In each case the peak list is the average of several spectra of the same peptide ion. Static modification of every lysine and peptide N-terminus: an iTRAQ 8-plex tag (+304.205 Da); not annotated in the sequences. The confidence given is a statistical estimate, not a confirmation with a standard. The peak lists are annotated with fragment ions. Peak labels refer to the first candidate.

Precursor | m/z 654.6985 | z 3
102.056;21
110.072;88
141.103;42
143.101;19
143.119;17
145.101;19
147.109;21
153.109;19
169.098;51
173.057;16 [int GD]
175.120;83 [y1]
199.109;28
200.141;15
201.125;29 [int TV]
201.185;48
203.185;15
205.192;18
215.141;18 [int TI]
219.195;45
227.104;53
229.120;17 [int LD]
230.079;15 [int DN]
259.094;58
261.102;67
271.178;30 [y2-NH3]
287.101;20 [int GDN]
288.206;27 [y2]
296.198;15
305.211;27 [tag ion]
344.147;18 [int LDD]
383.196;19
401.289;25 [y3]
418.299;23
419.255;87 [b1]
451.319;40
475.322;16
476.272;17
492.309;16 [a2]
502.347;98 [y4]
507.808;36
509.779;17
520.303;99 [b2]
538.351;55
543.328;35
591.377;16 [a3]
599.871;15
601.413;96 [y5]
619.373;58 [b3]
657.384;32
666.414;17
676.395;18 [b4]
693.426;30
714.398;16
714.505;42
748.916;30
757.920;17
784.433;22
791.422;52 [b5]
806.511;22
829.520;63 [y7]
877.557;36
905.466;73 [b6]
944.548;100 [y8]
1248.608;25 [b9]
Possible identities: {"NTVGDNLDDLVTILR": "99%"}
Chemical formula: C77[13C]7H144N23[15N]O29; Theoretical neutral mass: 1961.0736 Da; Share of listed intensity explained: 48%; Source protein: NMN amidohydrolase-like protein YfaY (yfaY, P77808); Species: Escherichia coli; Residues whose order the peaks leave open: none

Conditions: Derived from Escherichia coli. MS/MS fragmentation: HCD.